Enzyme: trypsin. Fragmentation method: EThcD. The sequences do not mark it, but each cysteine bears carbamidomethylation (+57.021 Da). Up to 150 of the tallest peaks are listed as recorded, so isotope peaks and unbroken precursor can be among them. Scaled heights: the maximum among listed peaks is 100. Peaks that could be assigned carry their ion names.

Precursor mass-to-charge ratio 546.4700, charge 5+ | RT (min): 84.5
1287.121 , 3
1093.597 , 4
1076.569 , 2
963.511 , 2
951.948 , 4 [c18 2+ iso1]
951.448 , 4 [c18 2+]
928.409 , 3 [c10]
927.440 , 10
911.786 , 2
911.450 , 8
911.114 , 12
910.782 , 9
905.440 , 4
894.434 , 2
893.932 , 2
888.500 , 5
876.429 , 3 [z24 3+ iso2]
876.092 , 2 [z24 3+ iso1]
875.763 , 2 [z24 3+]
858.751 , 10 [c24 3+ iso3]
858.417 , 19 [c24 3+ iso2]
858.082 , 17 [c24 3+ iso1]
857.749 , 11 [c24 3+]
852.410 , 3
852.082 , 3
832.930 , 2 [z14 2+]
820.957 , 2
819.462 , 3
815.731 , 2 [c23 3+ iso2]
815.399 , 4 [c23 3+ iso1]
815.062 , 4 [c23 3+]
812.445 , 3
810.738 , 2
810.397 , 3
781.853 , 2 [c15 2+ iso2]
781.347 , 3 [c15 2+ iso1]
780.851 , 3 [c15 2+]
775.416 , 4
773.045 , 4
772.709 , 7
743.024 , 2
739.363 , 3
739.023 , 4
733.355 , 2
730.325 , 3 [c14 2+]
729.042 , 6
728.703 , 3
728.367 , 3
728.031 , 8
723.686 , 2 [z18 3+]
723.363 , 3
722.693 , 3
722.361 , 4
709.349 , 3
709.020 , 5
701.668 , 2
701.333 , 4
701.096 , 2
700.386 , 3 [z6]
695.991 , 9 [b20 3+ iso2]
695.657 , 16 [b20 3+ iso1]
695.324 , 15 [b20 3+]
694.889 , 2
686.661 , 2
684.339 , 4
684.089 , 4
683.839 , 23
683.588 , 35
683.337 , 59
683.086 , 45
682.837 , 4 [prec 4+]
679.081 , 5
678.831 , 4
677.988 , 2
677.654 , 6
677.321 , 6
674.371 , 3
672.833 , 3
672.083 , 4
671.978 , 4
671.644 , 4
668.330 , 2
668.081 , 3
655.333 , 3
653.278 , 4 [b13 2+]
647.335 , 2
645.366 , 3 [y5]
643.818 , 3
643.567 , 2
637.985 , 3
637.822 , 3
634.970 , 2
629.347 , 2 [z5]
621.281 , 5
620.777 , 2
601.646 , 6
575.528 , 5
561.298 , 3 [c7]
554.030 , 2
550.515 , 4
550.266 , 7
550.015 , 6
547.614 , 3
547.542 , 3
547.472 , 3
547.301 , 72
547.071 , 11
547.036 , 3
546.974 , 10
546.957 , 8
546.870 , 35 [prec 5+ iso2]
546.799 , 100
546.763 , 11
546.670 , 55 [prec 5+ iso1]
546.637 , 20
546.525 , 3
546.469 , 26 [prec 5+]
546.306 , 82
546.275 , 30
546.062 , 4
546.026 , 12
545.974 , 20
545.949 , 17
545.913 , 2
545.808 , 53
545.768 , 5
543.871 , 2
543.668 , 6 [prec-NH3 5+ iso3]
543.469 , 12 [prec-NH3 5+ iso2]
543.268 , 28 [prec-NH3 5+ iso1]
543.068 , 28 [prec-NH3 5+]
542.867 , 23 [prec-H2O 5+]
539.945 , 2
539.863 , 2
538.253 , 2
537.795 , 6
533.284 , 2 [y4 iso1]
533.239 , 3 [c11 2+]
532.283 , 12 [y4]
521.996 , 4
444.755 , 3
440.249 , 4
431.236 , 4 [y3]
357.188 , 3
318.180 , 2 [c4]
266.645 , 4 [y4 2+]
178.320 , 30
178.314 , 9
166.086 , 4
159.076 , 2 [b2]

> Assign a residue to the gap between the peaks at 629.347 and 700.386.
The observed gap, 71.039, agrees with the residue mass of alanine (A), 71.037.

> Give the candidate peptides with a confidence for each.
#1 SAAASVGDDHHAWHTLLDQALTQQR (confidence 99%)

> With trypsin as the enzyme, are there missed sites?
No site was missed.